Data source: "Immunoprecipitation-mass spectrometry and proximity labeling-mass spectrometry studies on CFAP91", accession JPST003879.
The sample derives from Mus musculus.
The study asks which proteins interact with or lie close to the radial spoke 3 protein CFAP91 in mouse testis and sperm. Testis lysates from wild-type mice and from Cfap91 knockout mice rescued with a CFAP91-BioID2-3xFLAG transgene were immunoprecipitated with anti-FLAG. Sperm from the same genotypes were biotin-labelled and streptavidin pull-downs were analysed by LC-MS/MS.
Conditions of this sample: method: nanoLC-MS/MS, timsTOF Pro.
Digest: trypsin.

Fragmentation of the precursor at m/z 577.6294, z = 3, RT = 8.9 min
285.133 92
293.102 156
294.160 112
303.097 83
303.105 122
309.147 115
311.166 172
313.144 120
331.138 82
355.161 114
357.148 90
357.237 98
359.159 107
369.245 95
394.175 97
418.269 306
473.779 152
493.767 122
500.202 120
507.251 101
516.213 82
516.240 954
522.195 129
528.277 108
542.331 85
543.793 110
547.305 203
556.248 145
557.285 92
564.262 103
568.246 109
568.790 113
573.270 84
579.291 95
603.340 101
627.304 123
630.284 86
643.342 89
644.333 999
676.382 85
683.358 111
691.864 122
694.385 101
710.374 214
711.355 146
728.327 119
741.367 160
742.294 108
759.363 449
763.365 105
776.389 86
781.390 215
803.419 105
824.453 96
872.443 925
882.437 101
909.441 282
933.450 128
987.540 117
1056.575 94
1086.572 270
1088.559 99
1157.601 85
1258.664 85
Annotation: 516.240 y4 | 644.333 y5 | 759.363 y6 | 872.443 y7 | 1086.572 y9 | 543.793 y9^2 | 1157.601 y10 | 1258.664 y11 | 331.138 b2 | 691.864 y13-H2O^2 | 556.248 b5-H2O | 728.327 b7-H2O
Likeliest peptide: [Carbamidomethyl]-LC[Carbamidomethyl]AATATILDKPEDR
Estimated confidence: more likely than not